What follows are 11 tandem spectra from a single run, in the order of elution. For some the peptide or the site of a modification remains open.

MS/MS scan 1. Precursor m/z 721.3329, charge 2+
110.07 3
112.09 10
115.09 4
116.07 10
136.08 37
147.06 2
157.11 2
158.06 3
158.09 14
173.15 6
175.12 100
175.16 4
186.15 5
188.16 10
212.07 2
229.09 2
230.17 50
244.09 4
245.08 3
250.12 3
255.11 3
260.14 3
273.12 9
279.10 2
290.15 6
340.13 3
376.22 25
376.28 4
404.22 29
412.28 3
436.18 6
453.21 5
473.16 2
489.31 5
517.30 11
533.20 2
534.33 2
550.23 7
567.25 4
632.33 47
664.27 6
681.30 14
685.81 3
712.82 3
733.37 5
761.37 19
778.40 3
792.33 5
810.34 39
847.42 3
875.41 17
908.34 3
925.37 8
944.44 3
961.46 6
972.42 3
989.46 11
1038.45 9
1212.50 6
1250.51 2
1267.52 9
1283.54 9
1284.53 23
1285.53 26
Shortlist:
- [+229.1629]-C[+71.0371]LDENNYDR 0.90
Assignments:
imm R-NH3 112.09
imm Y 136.08
y1-H2O 157.11
y1-NH3 158.09
y1 175.12
NN internal 229.09
cleaved tag 230.17
EN internal 244.09
DE internal 245.08
y2-NH3 273.12
YD internal 279.10
y2 290.15
a1 376.22
b1 404.22
y3-NH3 436.18
y3 453.21
DENN internal 473.16
a2 489.31
b2 517.30
y4-NH3 550.23
y4 567.25
b3 632.33
y5-NH3 664.27
y5 681.30
precursor-NH3^2+ 712.82
a4 733.37
b4 761.37
y6-H2O 792.33
y6 810.34
a5 847.42
b5 875.41
y7-NH3 908.34
y7 925.37
a6 961.46
b6-NH3 972.42
b6 989.46
y8 1038.45
b8-NH3 1250.51

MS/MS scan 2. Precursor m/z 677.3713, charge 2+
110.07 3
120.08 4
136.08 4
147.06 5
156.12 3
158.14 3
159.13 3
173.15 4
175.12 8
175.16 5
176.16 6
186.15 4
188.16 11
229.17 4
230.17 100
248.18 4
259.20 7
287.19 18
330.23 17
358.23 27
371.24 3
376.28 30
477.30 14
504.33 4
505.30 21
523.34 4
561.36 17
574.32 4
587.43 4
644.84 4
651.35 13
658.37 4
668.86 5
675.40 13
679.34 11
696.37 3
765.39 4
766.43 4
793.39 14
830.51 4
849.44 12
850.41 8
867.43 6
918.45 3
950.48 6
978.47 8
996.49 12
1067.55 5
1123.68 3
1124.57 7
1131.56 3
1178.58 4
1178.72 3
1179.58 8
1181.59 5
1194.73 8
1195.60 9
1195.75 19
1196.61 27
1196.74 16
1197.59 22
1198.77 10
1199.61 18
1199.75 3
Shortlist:
- [+229.1629]-GAFC[+71.0371]NGQK[+229.1629] 0.90
Assignments:
imm F 120.08
cleaved tag 230.17
a1 259.20
b1 287.19
a2 330.23
b2 358.23
y1 376.28
a3 477.30
y2 504.33
b3 505.30
y3 561.36
a4 651.35
y4-NH3 658.37
precursor-NH3^2+ 668.86
y4 675.40
b4 679.34
a5 765.39
b5 793.39
y5 849.44
b6 850.41
a7 950.48
b7 978.47
y7 1067.55

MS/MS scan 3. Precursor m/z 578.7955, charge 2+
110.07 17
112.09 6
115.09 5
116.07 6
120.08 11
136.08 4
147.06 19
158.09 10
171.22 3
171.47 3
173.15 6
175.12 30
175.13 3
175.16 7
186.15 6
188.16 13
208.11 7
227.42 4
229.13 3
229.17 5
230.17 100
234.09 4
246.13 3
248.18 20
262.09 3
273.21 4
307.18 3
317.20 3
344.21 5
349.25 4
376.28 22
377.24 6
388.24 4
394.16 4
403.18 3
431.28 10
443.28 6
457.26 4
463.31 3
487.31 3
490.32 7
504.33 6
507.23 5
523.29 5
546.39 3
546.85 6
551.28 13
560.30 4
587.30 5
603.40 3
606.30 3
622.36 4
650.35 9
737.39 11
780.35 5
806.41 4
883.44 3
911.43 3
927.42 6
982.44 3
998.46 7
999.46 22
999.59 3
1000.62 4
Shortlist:
- [+229.1629]-FC[+71.0371]VSC[+71.0371]AR 0.90
Assignments:
imm R-NH3 112.09
imm F 120.08
y1-NH3 158.09
y1 175.12
y2-NH3 229.13
cleaved tag 230.17
a1 349.25
b1 377.24
y3-NH3 403.18
y4 507.23
a2 523.29
b2 551.28
y5 606.30
a3 622.36
b3 650.35
b4 737.39
y6 780.35
b5 911.43

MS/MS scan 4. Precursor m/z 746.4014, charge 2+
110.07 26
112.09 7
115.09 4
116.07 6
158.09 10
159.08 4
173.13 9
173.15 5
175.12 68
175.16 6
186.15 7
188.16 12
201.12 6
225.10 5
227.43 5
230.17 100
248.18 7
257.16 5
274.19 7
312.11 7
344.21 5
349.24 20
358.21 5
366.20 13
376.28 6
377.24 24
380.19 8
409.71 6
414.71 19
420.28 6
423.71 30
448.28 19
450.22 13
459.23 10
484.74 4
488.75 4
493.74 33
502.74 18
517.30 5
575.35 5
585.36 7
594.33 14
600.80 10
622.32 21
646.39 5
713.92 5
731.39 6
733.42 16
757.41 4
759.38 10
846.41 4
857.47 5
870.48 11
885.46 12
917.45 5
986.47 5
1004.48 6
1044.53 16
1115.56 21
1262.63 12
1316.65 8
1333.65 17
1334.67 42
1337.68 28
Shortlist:
- [+229.1629]-FAC[+71.0371]HSASLTVR 0.90
Assignments:
imm H 110.07
imm R-NH3 112.09
y1-NH3 158.09
SA internal 159.08
SL-CO internal 173.13
y1 175.12
SL internal 201.12
HS internal 225.10
cleaved tag 230.17
y2-NH3 257.16
y2 274.19
C[+71.0371]H internal 312.11
a1 349.24
y3-NH3 358.21
b1 377.24
b5-H2O^2+ 414.71
a2 420.28
b5^2+ 423.71
b2 448.28
b6-H2O^2+ 450.22
b6^2+ 459.23
b7-H2O^2+ 493.74
b7^2+ 502.74
y5 575.35
a3 594.33
b9-H2O^2+ 600.80
b3 622.32
y6 646.39
a4 731.39
y7 733.42
b4 759.38
b5 846.41
y8 870.48
b6 917.45
b7-H2O 986.47
b7 1004.48
y9 1044.53
y10 1115.56

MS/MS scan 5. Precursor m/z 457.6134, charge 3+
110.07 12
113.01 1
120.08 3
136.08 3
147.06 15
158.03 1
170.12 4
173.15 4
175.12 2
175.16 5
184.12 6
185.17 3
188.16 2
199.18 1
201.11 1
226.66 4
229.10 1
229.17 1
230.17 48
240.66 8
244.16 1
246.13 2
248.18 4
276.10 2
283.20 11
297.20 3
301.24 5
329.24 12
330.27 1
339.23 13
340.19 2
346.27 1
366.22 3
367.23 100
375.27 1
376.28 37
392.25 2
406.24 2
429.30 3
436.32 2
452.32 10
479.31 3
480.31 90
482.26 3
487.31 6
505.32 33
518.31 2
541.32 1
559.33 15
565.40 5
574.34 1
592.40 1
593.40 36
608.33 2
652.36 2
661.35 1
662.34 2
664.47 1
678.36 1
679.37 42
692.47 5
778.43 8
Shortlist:
- [+229.1629]-HLLVC[+71.0371]EK[+229.1629] 0.90
Assignments:
imm H 110.07
b1^2+ 184.12
cleaved tag 230.17
b2^2+ 240.66
y2-H2O^2+ 244.16
b3^2+ 297.20
a1 339.23
y3^2+ 340.19
b1 367.23
y1 376.28
a2 452.32
b2 480.31
y2-H2O 487.31
y2 505.32
a3 565.40
b3 593.40
y3-H2O 661.35
y3-NH3 662.34
a4 664.47
y3 679.37
b4 692.47
y4 778.43

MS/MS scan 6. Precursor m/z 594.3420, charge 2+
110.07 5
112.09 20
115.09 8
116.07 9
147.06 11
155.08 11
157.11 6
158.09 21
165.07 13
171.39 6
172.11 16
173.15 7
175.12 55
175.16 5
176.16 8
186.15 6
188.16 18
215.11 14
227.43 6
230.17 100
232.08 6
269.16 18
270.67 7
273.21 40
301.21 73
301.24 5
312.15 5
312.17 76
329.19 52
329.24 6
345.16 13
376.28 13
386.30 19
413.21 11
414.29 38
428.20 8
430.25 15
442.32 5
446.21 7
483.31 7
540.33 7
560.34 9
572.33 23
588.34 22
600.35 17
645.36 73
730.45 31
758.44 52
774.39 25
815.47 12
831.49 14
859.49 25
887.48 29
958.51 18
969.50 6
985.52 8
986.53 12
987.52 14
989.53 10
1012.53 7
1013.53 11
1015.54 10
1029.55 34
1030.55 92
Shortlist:
- [+229.1629]-AIC[+71.0371]GLTPGR 0.90
Assignments:
imm R-NH3 112.09
PG internal 155.08
y1-H2O 157.11
y1-NH3 158.09
y1 175.12
y2-NH3 215.11
cleaved tag 230.17
C[+71.0371]G internal 232.08
a1 273.21
b1 301.21
y3-NH3 312.17
y3 329.19
IC[+71.0371]G internal 345.16
a2 386.30
y4-NH3 413.21
b2 414.29
y4 430.25
C[+71.0371]GLT internal 446.21
a3 560.34
b3 588.34
y6 600.35
b4 645.36
a5 730.45
b5 758.44
y7 774.39
a6 831.49
b6 859.49
y8 887.48

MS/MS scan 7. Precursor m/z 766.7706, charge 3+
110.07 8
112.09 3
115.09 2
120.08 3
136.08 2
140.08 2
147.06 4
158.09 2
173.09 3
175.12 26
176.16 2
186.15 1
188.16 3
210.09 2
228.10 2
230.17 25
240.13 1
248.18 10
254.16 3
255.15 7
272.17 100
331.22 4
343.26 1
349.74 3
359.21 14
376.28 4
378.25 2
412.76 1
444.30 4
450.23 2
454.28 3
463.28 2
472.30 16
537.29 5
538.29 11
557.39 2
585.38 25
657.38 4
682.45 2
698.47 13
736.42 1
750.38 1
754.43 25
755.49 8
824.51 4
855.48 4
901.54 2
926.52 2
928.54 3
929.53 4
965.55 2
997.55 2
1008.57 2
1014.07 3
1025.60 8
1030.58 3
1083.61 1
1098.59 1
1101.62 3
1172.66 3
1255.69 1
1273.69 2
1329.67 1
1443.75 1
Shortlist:
- [+229.1629]-EILLGC[+71.0371]TAATPPSK[+229.1629]DPR 0.90
Assignments:
imm R-NH3 112.09
y1-NH3 158.09
TA internal 173.09
y1 175.12
cleaved tag 230.17
y2-H2O 254.16
y2-NH3 255.15
y2 272.17
a1 331.22
b1 359.21
a2 444.30
b2 472.30
a3 557.39
b3 585.38
PSK[+229.1629]D internal 657.38
b4 698.47
PPSK[+229.1629]D internal 754.43
b5 755.49
a6 901.54
y6 928.54
b6 929.53
y7-NH3 1008.57
b15^2+ 1014.07
y7 1025.60
b7 1030.58
b8-H2O 1083.61
b8 1101.62
b9 1172.66
b10-H2O 1255.69

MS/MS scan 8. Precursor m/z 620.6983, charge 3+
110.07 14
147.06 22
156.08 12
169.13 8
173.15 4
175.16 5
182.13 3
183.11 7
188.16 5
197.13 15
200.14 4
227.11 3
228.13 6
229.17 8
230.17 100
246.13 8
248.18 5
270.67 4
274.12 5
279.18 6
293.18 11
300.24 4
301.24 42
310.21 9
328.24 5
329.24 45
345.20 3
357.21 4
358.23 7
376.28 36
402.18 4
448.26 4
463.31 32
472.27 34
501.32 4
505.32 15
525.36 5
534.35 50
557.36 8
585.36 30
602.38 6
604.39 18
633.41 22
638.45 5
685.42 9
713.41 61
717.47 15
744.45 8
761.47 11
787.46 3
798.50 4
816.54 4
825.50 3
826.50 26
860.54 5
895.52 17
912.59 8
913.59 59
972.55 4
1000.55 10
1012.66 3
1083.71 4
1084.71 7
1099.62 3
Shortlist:
- [+229.1629]-QNLQIC[+71.0371]VQVASK[+229.1629] 0.50
- [+229.1629]-QNLQLC[+71.0371]VQVASK[+229.1629] 0.35
Mass alone cannot separate the I and L versions.
Assignments (top candidate):
cleaved tag 230.17
b1 358.23
y1 376.28
C[+71.0371]VQ internal 402.18
y2 463.31
b2 472.27
y3 534.35
a3 557.36
b3 585.36
y4 633.41
a4 685.42
b4 713.41
y5-NH3 744.45
y5 761.47
a5 798.50
b5 826.50
y6 860.54
a6 972.55
b6 1000.55
b7 1099.62
Probable second peptide in the scan: (tmt)-VPVIVEK(tmt)/2 at m/z 621.42, with y2 505.32, b3 525.36, y3 604.39, b4 638.45, y4 717.47, y5 816.54, y6 913.59

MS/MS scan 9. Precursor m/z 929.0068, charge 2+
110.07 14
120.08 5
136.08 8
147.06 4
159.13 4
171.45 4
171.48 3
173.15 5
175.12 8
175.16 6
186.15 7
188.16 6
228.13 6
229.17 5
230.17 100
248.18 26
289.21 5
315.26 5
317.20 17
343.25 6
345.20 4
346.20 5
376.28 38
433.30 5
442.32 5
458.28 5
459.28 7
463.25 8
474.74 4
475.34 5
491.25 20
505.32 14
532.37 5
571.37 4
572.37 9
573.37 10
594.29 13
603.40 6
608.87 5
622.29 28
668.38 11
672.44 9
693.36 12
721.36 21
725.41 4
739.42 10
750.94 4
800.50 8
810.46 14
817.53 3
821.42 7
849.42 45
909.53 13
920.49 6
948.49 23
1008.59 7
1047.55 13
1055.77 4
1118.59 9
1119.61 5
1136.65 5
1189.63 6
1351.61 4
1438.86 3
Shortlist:
- [+229.1629]-SC[+71.0371]MVQVVAAYEK[+229.1629] 0.90
Assignments:
imm Y 136.08
VQ internal 228.13
cleaved tag 230.17
a1 289.21
b1 317.20
y1 376.28
a2 463.25
b2 491.25
y2 505.32
a3 594.29
b3 622.29
y3 668.38
a4 693.36
b4 721.36
y4 739.42
y5 810.46
a5 821.42
b5 849.42
y6 909.53
precursor-NH3^2+ 920.49
b6 948.49
y7 1008.59
b7 1047.55
b8 1118.59
y8 1136.65
b9 1189.63

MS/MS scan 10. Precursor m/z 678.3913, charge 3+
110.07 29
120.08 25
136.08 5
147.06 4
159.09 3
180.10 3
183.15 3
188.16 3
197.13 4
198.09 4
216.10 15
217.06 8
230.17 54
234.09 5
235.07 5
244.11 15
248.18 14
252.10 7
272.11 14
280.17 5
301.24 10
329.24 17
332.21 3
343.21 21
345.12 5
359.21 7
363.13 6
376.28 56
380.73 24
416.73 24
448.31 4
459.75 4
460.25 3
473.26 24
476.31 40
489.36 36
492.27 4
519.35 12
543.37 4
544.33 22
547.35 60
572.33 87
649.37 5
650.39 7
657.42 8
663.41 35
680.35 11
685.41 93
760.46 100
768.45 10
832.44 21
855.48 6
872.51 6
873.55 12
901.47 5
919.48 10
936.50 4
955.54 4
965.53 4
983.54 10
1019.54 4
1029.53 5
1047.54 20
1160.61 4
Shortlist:
- [+229.1629]-ENVIM[+15.9949]SQILPC[+71.0371]IK[+229.1629] 0.90
Assignments:
SQ-H2O internal 198.09
SQ internal 216.10
M[+15.9949]S-H2O internal 217.06
cleaved tag 230.17
M[+15.9949]S internal 235.07
PC[+71.0371]-CO internal 244.11
PC[+71.0371] internal 272.11
y3^2+ 332.21
M[+15.9949]SQ-H2O internal 345.12
b1 359.21
M[+15.9949]SQ internal 363.13
y1 376.28
y4^2+ 380.73
b2 473.26
y2 489.36
a3 544.33
b3 572.33
a4 657.42
y3 663.41
b4 685.41
y4 760.46
b5-CH4SO 768.45
b5 832.44
b6-CH4SO 855.48
y5 873.55
b6-H2O 901.47
b6 919.48
b7-CH4SO 983.54
a7 1019.54
b7-H2O 1029.53
b7 1047.54
b8 1160.61

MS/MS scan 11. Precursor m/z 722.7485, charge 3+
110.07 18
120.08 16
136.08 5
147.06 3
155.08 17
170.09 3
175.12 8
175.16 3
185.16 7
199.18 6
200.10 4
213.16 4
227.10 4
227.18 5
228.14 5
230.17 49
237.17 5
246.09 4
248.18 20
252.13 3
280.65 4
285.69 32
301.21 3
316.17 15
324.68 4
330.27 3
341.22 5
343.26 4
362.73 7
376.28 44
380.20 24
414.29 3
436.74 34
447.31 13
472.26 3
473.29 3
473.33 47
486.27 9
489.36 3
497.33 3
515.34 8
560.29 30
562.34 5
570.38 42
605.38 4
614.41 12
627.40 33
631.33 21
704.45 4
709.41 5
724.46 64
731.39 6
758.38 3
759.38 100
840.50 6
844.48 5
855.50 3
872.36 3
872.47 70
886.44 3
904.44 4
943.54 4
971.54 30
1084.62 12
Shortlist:
- (tmt)-SQDAQLVLLNMPGPPK(tmt) 0.99
Share of listed intensity explained: 72%
Stretches of unproven order: S1-D3, L9-N10
Assignments:
PG internal 155.08
LV-CO internal 185.16
LL-CO internal 199.18
AQ internal 200.10
LV internal 213.16
LL internal 227.18
LN internal 228.14
cleaved tag 230.17
y2^2+ 237.17
NM internal 246.09
PGP internal 252.13
y3^2+ 285.69
QLV internal 341.22
y5^2+ 362.73
y1 376.28
LLNM internal 472.26
y2 473.33
b3 560.29
y3 570.38
y4 627.40
b4 631.33
y5 724.46
a5 731.39
b5 759.38
a6 844.48
y6 855.50
b6 872.47
a7 943.54
b7 971.54
b8 1084.62

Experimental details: The material is from Homo sapiens. The sample: strain: HUDEP2; material: cells; mixed conditions: wild type and HBB knockout. Digested with trypsin. The instrument was LTQ Orbitrap, and the fragmentation method was HCD.